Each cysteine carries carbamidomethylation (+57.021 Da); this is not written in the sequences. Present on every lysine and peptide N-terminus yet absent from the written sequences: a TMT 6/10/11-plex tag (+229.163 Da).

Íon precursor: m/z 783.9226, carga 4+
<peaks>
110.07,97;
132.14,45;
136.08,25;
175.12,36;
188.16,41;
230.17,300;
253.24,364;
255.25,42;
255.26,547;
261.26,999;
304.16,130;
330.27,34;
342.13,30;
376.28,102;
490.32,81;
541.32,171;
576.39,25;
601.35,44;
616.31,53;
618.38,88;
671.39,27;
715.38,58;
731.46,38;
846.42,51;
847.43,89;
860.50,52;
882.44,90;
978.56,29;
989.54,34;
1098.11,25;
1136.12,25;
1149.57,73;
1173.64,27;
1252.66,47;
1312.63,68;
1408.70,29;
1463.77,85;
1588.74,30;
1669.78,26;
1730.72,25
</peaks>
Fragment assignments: y1 +K = 376.28; y2 +N = 490.32; y3 +Q = 618.38; y4 +I = 731.46; y5 +E = 860.50; y6 +E = 989.54; y7 +C = 1149.57; y8 +Y = 1312.63; b4 = 978.56; b8 = 1463.77; b11+++ +KYC = 715.38; y3-NH3 = 601.35; imm Y = 136.08; intact tag = 230.17
Possible sequences:
- EKDFQELDKYCEEIQNK	high
PTMs: only the fixed ones
Formula: C127[13C]16H226N28[15N]4O43S
Theoretical neutral mass: 3131.6620 Da
Mass error: -0.2 ppm
Share of listed intensity explained: 26%
Backbone bonds with an ion: 10 of 16
From protein: Uncharacterized protein (MGAL_10B015146, A0A8B6CXK0)
Residues: 82-98
Organism: Mytilus galloprovincialis
Neutral mass: 3131.661 Da
Order taken from the database: E1-F4, Q5-D8

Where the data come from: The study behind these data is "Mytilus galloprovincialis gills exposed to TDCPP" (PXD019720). The origin of the sample is Mytilus galloprovincialis. Conditions of this sample: run type: fraction series; material: gills; mixed conditions: control, solvent control (acetone) and TDCPP 10 µg/L at 7 and 28 days; extract: high pH reversed-phase peptide fraction; fraction: fraction 4. Proteolysis: trypsin. Recorded on LTQ Orbitrap Elite.